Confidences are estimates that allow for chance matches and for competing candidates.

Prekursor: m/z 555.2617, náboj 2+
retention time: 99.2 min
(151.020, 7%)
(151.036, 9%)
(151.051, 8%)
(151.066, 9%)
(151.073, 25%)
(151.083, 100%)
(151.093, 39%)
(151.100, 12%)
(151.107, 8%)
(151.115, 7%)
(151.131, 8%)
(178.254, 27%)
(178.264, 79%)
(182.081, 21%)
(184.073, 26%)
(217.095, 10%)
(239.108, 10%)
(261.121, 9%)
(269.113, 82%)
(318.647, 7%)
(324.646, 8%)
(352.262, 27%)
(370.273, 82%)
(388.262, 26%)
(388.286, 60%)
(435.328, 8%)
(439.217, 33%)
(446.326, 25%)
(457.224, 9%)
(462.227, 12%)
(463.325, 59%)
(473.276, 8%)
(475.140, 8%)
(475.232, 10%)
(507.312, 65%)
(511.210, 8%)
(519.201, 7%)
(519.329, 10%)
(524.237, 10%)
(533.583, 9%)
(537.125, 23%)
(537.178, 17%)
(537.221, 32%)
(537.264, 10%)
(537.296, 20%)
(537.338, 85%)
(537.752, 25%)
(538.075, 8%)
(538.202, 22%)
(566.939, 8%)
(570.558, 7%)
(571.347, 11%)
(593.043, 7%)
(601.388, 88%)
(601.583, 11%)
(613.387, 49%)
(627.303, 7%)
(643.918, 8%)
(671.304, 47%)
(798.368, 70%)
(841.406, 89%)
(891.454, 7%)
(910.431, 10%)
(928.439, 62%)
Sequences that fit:
1. (pyro)-QSLPDFGISY: 0.99
Calculated monoisotopic mass: 1108.5077 Da | Intensity explained: 25% | Cleavages seen: 5 of 9 | Precursor neutral mass: 1108.509 Da | Stretches of unproven order: Q1-L3, P4-D5, G7-I8
Matched peaks: 182.081 is y1 | 269.113 is y2 | 439.217 is y4 | 524.237 is b5 | 671.304 is b6 | 798.368 is y7 | 841.406 is b8 | 910.431 is b9-H2O | 928.439 is b9

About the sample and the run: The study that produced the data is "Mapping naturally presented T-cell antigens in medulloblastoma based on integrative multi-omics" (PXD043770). Derived from Homo sapiens. The peptides went into the measurement without being digested by a protease. How were the spectra acquired? On Orbitrap Fusion Lumos, using CID.